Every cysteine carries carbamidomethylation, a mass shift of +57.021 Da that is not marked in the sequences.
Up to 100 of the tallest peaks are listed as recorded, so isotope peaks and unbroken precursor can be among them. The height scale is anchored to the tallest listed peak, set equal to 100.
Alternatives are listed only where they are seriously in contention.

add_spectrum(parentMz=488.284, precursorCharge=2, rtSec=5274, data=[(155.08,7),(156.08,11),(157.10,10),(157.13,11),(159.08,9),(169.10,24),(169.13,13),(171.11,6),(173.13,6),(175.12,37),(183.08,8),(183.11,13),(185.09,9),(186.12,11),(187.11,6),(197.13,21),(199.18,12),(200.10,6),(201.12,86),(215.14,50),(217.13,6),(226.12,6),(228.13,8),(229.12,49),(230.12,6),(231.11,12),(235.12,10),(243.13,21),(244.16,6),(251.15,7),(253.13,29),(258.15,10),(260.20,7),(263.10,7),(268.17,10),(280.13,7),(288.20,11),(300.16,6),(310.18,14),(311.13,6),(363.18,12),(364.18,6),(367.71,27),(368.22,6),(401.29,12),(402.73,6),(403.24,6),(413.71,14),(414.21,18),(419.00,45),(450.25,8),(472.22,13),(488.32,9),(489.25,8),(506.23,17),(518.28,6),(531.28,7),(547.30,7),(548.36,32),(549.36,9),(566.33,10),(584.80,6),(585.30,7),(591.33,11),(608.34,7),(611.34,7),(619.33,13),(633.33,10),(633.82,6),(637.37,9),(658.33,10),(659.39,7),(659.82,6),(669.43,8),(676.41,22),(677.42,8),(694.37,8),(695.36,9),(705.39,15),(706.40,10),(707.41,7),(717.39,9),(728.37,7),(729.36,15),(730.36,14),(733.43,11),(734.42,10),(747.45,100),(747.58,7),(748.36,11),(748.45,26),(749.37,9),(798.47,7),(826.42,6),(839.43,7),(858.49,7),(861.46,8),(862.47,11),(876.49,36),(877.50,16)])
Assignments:
m/z 175.12: y1 +R
m/z 288.20: y2 +L
m/z 401.29: y3 +I
m/z 548.36: y4 +F
m/z 676.41: y5 +Q
m/z 747.45: y6 +A
m/z 876.49: y7 +E
m/z 229.12: b2 +VE
m/z 300.16: b3 +A
m/z 858.49: y7-H2O
m/z 201.12: a2
m/z 230.12: b2+i
m/z 549.36: y4+i
m/z 677.42: y5+i
m/z 748.45: y6+i
m/z 877.50: y7+i
Hits:
  VEAQFILR - very high, 99%
PTMs: none; Chemical formula: C45H74N12O12; Theoretical neutral mass: 974.5549 Da; Share of listed intensity explained: 34%; Bonds covered: 7 of 7; Protein: Tetratricopeptide repeat protein (aq_1989, O67796); Taxon: Aquifex aeolicus; Neutral mass: 974.553 Da

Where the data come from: Organism: Aquifex aeolicus. Shotgun proteomic profiling of the chemolithoautotrophic hyperthermophile Aquifex aeolicus grown on hydrogen, thiosulfate and CO2, to check which carbon fixation enzymes (reverse TCA cycle, putative Wood-Ljungdahl-like pathway) are produced. These two runs are duplicate total-protein extracts prepared with the S-Trap method; there is no experimental contrast. The digest was prepared with trypsin. Fragmentation by HCD; spectra measured on Q Exactive.